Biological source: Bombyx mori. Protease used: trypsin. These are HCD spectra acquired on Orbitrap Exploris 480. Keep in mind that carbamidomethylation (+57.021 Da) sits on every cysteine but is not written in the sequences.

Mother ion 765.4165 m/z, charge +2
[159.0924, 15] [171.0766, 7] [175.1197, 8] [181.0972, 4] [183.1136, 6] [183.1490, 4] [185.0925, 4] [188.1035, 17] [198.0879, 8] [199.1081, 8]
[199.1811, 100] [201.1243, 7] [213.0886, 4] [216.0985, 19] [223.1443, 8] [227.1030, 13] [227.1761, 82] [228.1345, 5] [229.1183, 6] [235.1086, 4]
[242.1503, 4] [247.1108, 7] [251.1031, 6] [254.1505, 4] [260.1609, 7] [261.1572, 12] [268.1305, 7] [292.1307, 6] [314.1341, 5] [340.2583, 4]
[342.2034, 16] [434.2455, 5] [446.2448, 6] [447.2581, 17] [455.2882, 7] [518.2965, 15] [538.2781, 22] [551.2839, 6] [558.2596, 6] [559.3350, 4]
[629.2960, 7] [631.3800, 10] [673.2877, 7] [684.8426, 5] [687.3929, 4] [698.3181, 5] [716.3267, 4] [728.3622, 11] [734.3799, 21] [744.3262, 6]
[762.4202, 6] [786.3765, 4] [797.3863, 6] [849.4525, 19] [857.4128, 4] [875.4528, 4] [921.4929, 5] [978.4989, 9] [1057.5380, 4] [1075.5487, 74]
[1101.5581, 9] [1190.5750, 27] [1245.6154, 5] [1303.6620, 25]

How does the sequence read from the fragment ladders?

Charge 2+ and m/z 765.4165 put the neutral mass of the precursor at 1528.818 Da.

y ions, from the C-terminus, starting at water plus a proton (19.018):
y2 261.1572: +242.1394 = possibly E + L/I, or K + N (order not shown)
y4 447.2581: +186.1009 = possibly S + V (order not shown)
y5 518.2965: +71.0384 = A
y6 631.3800: +113.0835 = L/I
y7 762.4202: +131.0402 = M
y8 849.4525: +87.0323 = S
y9 978.4989: +129.0464 = E
y10 1075.5487: +97.0498 = P
y11 1190.5750: +115.0263 = D
y12 1303.6620: +113.0870 = L/I
Step from the final y ion to the whole peptide (MH+): 226.16 = a gap consistent with L/I + L/I

For the b series, read from the N-terminus and start from a proton (1.007):
b2 227.1761: +226.1688 = a gap consistent with L/I + L/I
b3 340.2583: +113.0822 = L/I
b4 455.2882: +115.0299 = D

Reading, N- to C-terminus: [gap 226.1688]LDPESMLA[gap 186.1009][gap 242.1394] (unresolved stretches are given as masses). L is written for L/I.

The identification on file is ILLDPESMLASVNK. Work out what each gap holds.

226.1688: IL, 226.168 by calculation
186.1009: SV, 186.100 by calculation
242.1394: NK, 242.138 by calculation
Calculated mass 1528.817 Da; observed 1528.818 Da.

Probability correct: 0.99
Annotation: {"a2": 199.18, "b2": 227.18, "y10": 1075.55, "y11": 1190.58, "y12": 1303.66, "y10^2": 538.28, "y8": 849.45, "y4": 447.26, "int LLD": 342.20, "y5": 518.30, "int PE": 227.10, "y2": 261.16, "y6": 631.38, "y9": 978.50, "int PE-CO": 199.11, "b4": 455.29, "int PESMLA": 629.30, "int LD-CO": 201.12, "int PESML": 558.26, "int LD": 229.12, "y7": 762.42, "int PES": 314.13, "y10-H2O": 1057.54, "int DP": 213.09, "int DP-CO": 185.09, "b3": 340.26}